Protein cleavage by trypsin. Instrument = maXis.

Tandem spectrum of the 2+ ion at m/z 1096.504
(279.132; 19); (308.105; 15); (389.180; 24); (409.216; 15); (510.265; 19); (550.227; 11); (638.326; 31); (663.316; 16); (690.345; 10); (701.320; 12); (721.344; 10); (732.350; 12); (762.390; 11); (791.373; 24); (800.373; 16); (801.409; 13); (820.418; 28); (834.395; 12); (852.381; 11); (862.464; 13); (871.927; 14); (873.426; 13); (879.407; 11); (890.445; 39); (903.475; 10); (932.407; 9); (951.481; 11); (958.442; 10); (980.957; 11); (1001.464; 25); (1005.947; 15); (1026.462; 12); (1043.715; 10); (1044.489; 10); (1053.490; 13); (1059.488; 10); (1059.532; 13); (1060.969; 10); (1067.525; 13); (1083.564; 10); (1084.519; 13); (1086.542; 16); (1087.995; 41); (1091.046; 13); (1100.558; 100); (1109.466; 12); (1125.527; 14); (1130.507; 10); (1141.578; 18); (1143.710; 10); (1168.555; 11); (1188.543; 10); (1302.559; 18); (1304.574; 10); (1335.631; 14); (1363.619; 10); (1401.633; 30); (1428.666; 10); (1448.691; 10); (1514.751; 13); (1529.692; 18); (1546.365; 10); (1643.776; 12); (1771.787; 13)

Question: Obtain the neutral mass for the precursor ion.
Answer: 2190.993 Da; that is (m/z − 1.00728) times 2.

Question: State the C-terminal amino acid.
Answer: Arginine, i.e. R.

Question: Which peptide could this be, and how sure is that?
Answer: C[+57.0215]FLELQVDGEEAYQTFSR, 0.99

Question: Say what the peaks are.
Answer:
308.105  b2
409.216  y3
510.265  y4
550.227  b4
638.326  y5
663.316  b5
701.320  y12++
791.373  b6
873.426  b7-NH3
890.445  b7
1001.464  y8
1044.489  b9-H2O
1087.995  prec-NH3++
1130.507  y9
1302.559  y11
1401.633  y12
1529.692  y13
1771.787  y15

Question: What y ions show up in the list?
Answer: y3, y4, y5, y8, y9, y11, y12, y13 and y15.